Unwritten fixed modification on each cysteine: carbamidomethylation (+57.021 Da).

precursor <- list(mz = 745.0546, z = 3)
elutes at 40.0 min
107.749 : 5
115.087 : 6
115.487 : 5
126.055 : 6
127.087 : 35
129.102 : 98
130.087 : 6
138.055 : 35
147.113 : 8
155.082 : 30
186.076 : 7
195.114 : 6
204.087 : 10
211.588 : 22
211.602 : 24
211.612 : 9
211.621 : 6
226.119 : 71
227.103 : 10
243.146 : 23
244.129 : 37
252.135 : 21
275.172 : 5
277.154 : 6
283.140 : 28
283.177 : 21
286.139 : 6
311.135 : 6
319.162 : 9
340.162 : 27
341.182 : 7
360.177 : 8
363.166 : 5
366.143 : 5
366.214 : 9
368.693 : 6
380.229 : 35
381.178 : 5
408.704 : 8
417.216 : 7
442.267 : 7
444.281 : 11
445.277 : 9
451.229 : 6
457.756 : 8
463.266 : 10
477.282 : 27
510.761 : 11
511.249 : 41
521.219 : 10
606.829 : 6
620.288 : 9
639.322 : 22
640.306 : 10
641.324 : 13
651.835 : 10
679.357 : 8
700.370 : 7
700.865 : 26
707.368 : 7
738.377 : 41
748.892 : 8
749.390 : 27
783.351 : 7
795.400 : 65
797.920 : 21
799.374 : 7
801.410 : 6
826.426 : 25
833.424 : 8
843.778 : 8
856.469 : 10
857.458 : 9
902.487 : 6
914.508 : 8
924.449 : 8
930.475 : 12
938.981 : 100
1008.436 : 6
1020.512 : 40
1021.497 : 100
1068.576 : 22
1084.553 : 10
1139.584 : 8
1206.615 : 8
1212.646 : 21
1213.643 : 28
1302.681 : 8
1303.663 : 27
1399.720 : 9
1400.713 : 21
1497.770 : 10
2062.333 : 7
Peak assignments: y1 (147.113) | y3 (319.162) | y6 (641.324) | y7 (738.377) | y8 (795.400) | y9 (924.449) | y10 (1021.497) | y10^2 (511.249) | y12 (1206.615) | y13 (1303.663) | y14 (1400.713) | y14^2 (700.865) | y15 (1497.770) | y15^2 (749.390) | y16^2 (797.920) | y17^2 (826.426) | y19^2 (938.981) | b7 (639.322) | b8^2 (368.693) | b9 (833.424) | b9^2 (417.216) | b10 (930.475) | b12 (1084.553) | b13 (1212.646) | b13^2 (606.829) | y1-H2O (129.102) | y1-NH3 (130.087) | y2-H2O (244.129) | b4-NH3 (340.162) | b6-NH3^2 (283.140) | b8-NH3^2 (360.177) | b9-NH3^2 (408.704) | a10 (902.487) | internal GP-CO (127.087) | internal GP (155.082) | internal PP (195.114) | internal PQ (226.119) | internal PQ[Deamidated] (227.103) | internal NK (243.146) | internal GPP (252.135) | internal PGK (283.177) | internal PPGK (380.229) | internal PQ[Deamidated]GP (381.178) | internal PPPGK (477.282) | b13+i (1213.643)
Likeliest peptide: GGNKPQGPPPPGKPQ[Deamidated]GPPPQGDK, 0.98
Modified residues: deamidation on Q15
Molecular formula: C98H153N29O31
Share of listed intensity explained: 71%
Bond coverage: 15 of 22
Neutral mass: 2232.142 Da

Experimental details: Taxon: Homo sapiens. Conditions of this sample: material: stimulated saliva; extract: LysC and trypsin digest; method: nano-LC C18 reversed phase, Q Exactive HF, top12 DDA HCD. These are HCD spectra.